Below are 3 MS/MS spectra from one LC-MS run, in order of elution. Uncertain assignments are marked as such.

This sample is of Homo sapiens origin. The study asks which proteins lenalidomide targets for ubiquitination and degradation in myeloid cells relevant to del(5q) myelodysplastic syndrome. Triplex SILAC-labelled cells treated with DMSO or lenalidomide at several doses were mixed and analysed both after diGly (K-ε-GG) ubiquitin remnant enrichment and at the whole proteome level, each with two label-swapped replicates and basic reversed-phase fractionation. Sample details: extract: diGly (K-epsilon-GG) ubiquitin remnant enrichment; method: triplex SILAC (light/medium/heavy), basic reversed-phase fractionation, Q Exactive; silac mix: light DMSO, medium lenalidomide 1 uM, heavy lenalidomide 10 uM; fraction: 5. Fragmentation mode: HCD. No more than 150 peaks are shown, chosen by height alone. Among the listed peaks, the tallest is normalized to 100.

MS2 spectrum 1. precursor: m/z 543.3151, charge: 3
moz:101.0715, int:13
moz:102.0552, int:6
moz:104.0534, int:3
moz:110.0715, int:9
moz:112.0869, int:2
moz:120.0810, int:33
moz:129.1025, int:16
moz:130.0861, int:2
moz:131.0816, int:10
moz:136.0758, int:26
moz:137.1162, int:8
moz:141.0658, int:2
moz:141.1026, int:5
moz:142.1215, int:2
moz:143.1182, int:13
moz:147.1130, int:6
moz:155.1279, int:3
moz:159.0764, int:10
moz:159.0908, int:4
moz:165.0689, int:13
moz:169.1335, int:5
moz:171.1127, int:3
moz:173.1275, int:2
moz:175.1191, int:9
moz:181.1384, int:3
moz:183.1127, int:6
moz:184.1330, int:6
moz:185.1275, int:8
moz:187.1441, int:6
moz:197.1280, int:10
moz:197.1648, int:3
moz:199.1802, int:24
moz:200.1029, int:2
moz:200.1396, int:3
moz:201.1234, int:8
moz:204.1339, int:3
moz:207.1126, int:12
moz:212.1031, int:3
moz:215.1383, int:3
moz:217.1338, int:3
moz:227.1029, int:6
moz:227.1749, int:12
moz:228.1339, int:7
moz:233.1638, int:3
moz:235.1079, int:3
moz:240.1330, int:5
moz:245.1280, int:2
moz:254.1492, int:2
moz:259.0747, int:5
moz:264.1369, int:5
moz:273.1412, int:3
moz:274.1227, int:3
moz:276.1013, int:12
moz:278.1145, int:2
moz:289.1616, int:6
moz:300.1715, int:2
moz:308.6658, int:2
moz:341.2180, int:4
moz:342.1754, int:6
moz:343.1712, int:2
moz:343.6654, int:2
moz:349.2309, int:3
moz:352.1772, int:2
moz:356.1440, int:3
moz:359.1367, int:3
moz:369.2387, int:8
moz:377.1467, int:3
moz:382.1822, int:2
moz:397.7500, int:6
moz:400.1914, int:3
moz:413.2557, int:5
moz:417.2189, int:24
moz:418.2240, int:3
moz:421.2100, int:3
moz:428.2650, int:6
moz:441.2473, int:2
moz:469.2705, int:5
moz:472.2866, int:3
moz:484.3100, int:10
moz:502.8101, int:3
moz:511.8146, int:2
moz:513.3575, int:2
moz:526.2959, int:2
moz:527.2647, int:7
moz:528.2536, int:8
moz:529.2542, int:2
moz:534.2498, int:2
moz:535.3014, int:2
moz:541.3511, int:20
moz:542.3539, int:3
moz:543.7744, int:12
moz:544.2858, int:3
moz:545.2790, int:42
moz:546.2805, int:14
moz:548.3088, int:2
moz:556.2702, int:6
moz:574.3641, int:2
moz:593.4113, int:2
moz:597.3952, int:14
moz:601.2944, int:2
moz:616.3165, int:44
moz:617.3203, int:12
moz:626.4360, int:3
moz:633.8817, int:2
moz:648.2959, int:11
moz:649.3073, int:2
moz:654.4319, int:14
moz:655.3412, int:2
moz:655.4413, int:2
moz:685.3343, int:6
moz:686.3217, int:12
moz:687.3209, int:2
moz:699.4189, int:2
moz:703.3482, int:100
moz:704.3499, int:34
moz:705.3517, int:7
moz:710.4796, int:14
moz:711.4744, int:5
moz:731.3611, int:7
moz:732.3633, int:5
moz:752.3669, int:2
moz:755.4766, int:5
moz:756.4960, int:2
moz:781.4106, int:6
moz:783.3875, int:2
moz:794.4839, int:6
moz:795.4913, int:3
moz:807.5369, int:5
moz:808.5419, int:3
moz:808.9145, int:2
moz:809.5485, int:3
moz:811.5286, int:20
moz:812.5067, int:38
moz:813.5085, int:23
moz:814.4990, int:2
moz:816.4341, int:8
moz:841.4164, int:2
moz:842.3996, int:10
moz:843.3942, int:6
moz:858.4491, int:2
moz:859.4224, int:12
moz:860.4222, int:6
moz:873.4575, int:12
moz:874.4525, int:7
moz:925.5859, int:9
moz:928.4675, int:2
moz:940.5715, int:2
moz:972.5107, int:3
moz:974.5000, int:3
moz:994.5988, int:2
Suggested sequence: KWLLLTGISAQQNR 0.99
From protein: Clathrin heavy chain 1 (CLTC, Q00610)
Precursor neutral mass: 1626.923 Da
Order not fixed by the main ion series: K1-L3
Ion assignments:
101.0715  imm Q
112.0869  imm R-NH3
131.0816  int TG-CO
141.0658  int TG-H2O
143.1182  int GI-CO
159.0764  int TG
159.0908  imm W
171.1127  int GI
173.1275  int IS-CO
175.1191  y1
183.1127  int IS-H2O
187.1441  int LT-CO
197.1280  int LT-H2O
199.1802  int LL-CO
200.1029  int AQ
201.1234  int IS
215.1383  int LT
227.1749  int LL
273.1412  y4++
289.1616  y2
300.1715  int WL
308.6658  y5++
343.1712  y6-H2O++
343.6654  y6-NH3++
352.1772  y6++
369.2387  b6-H2O++
397.7500  b7-H2O++
400.1914  y3-NH3
413.2557  int WLL
417.2189  y3
418.2240  y3 isotope
428.2650  b3
513.3575  a4
527.2647  y4-H2O
528.2536  y4-NH3
529.2542  y4-NH3 isotope
541.3511  b4
542.3539  b4 isotope
545.2790  y4
546.2805  y4 isotope
616.3165  y5
617.3203  y5 isotope
626.4360  a5
654.4319  b5
655.4413  b5 isotope
685.3343  y6-H2O
686.3217  y6-NH3
687.3209  y6-NH3 isotope
703.3482  y6
704.3499  y6 isotope
705.3517  y6 2nd isotope
755.4766  b6
794.4839  b7-H2O
795.4913  b7-H2O isotope
812.5067  b7
813.5085  b7 isotope
816.4341  y7
873.4575  y8
925.5859  b8
974.5000  y9
994.5988  b9-H2O

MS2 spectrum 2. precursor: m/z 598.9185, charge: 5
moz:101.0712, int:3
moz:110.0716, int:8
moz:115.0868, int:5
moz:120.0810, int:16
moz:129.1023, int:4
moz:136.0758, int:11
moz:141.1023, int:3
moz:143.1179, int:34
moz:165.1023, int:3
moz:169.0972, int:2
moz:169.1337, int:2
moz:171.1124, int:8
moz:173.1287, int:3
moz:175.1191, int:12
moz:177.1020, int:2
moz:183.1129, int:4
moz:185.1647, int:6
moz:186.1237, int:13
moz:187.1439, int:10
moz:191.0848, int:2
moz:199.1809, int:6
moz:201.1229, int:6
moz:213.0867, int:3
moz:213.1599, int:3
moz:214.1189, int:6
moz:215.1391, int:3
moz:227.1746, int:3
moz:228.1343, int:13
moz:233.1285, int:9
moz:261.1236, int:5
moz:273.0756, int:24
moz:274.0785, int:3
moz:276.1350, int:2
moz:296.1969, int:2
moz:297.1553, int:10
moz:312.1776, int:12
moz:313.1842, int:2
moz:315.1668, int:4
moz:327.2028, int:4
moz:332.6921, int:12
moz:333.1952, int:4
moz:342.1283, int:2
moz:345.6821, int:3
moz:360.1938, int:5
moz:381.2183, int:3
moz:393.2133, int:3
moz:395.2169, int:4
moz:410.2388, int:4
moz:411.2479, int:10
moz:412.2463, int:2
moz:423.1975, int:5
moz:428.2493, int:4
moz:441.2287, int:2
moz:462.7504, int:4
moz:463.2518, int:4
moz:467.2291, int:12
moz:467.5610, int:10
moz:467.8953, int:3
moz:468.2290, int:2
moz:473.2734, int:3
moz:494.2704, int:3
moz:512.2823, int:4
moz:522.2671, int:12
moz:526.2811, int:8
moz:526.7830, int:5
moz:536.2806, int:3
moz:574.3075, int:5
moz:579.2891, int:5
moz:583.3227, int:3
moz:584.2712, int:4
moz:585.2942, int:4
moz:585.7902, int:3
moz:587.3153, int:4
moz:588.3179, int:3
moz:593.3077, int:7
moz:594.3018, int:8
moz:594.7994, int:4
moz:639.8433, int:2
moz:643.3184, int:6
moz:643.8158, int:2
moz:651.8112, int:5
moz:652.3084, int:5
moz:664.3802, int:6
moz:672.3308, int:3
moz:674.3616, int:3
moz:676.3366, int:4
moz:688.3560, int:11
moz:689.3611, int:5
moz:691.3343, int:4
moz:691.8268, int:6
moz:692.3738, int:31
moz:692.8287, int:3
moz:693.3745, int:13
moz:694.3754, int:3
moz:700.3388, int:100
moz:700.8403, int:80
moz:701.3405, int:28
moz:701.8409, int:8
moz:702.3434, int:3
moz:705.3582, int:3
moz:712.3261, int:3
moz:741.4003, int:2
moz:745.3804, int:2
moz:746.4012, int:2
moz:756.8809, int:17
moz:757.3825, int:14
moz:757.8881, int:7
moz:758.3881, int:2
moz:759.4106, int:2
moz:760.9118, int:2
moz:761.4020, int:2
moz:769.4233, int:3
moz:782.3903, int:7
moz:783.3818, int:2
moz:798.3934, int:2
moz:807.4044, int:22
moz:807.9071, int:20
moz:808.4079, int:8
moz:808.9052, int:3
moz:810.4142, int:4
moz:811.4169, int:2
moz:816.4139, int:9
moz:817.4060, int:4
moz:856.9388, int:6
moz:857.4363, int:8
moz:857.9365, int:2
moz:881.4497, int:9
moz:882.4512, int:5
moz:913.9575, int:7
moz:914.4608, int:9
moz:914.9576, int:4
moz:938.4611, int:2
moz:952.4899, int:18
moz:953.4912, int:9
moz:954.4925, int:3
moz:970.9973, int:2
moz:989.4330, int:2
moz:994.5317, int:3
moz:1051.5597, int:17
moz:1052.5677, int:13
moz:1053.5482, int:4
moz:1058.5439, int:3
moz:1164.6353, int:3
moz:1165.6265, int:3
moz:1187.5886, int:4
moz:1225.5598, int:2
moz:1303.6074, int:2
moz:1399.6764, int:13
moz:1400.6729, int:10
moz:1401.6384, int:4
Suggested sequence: GIDIHGVPYVINVTLPDEKQN[Deamidated]YVHRI 0.45; else GIDIHGVPYVINVTLPDEKQ[Deamidated]NYVHRI 0.45
From protein: ATP-dependent RNA helicase DDX1 (DDX1, Q92499)
Precursor neutral mass: 2989.556 Da
Ion assignments (best match):
101.0712  imm Q
110.0716  imm H
136.0758  imm Y
143.1179  a2
171.1124  b2
173.1287  int VT-CO
183.1129  int VT-H2O
185.1647  int VI-CO
186.1237  int NV-CO
187.1439  int TL-CO
201.1229  int VT
213.0867  int PD
213.1599  int VI
214.1189  int NV
215.1391  int TL
228.1343  int IN
233.1285  int PY-CO
261.1236  int PY
297.1553  b6++
315.1668  int NVT
327.2028  int VIN
342.1283  int PDE
381.2183  b4-H2O
395.2169  b8++
423.1975  int DIHG
428.2493  int INVT
467.2291  y11+++
467.5610  y11+++ isotope
467.8953  y11+++ 2nd isotope
468.2290  y11+++ 3rd isotope
473.2734  int PYVI
526.2811  b10++
526.7830  b10++ isotope
536.2806  b5
585.2942  y9-H2O++
587.3153  int PYVIN
588.3179  int PYVIN isotope
593.3077  b6
594.3018  y9++
594.7994  y9++ isotope
639.8433  b12++
643.3184  y10-NH3++
643.8158  y10-NH3++ isotope
651.8112  y10++
652.3084  y10++ isotope
674.3616  b7-H2O
691.3343  y11-H2O++
691.8268  y11-NH3++
692.3738  b7
693.3745  b7 isotope
694.3754  b7 2nd isotope
700.3388  y11++
700.8403  y11++ isotope
701.3405  y11++ 2nd isotope
701.8409  y11++ 3rd isotope
756.8809  y12++
757.3825  y12++ isotope
757.8881  y12++ 2nd isotope
758.3881  y12++ 3rd isotope
798.3934  y13-H2O++
807.4044  y13++
807.9071  y13++ isotope
808.4079  y13++ 2nd isotope
808.9052  y13++ 3rd isotope
856.9388  y14++
857.4363  y14++ isotope
857.9365  y14++ 2nd isotope
913.9575  y15++
914.4608  y15++ isotope
914.9576  y15++ 2nd isotope
952.4899  b9
953.4912  b9 isotope
954.4925  b9 2nd isotope
1051.5597  b10
1052.5677  b10 isotope
1164.6353  b11
1187.5886  y9
1399.6764  y11
1400.6729  y11 isotope

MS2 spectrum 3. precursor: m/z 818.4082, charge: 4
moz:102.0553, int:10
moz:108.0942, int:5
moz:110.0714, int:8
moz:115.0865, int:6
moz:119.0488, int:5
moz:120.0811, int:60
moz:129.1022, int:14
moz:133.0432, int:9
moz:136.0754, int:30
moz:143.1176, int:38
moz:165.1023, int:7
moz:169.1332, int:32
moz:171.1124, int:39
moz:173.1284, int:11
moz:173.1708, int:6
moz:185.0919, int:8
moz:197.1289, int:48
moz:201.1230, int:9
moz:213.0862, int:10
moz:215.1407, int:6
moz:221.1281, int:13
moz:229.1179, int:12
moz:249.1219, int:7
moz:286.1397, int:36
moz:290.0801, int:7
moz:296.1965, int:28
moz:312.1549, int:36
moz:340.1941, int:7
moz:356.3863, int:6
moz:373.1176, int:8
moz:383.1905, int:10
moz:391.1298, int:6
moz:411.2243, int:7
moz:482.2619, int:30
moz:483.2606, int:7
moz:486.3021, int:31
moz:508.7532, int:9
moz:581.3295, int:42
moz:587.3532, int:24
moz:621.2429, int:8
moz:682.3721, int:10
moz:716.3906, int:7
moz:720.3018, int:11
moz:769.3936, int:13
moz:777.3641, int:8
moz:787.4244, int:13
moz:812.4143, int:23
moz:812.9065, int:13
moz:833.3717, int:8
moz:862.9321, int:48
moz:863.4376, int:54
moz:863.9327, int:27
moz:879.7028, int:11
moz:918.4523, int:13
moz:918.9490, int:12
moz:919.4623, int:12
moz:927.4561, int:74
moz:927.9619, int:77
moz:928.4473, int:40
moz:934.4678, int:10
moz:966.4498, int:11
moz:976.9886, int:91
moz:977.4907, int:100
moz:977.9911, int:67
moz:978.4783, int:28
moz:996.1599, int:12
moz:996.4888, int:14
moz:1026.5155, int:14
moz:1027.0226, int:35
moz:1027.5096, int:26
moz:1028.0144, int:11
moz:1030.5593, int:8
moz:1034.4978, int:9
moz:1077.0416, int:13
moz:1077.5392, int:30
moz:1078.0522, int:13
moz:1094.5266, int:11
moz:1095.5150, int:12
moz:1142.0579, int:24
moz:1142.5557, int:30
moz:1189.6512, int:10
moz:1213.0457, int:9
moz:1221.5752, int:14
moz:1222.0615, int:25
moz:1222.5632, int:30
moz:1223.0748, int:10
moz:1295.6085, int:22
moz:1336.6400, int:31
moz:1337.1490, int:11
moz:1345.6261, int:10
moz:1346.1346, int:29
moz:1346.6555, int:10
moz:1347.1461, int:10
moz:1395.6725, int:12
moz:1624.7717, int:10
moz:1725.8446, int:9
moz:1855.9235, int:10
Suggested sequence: VADPVVTFC[Carbamidomethyl]ETVVETSSLKC[Carbamidomethyl]FAETPNKKN 0.90
From protein: 116 kDa U5 small nuclear ribonucleoprotein component (EFTUD2, Q15029)
Precursor neutral mass: 3269.604 Da
Order not fixed by the main ion series: V1-A2, C9-E10, S16-N29
Ion assignments:
102.0553  imm E
120.0811  imm F
133.0432  imm C(cam)
143.1176  a2
171.1124  b2
286.1397  b3
296.1965  int PVV
312.1549  int DPV
340.1941  int PNK
373.1176  int C[Carbamidomethyl]ET-H2O
383.1905  b4
391.1298  int C[Carbamidomethyl]ET
411.2243  int DPVV
482.2619  b5
483.2606  b5 isotope
581.3295  b6
682.3721  b7
812.4143  y14++
862.9321  y15++
863.4376  y15++ isotope
863.9327  y15++ 2nd isotope
918.4523  y16-H2O++
918.9490  y16-H2O++ isotope
927.4561  y16++
927.9619  y16++ isotope
976.9886  y17++
977.4907  y17++ isotope
977.9911  y17++ 2nd isotope
1026.5155  y18++
1077.0416  y19++
1077.5392  y19++ isotope
1213.0457  y21-NH3++
1221.5752  y21++
1336.6400  y23-H2O++
1337.1490  y23-H2O++ isotope
1345.6261  y23++
1346.1346  y23++ isotope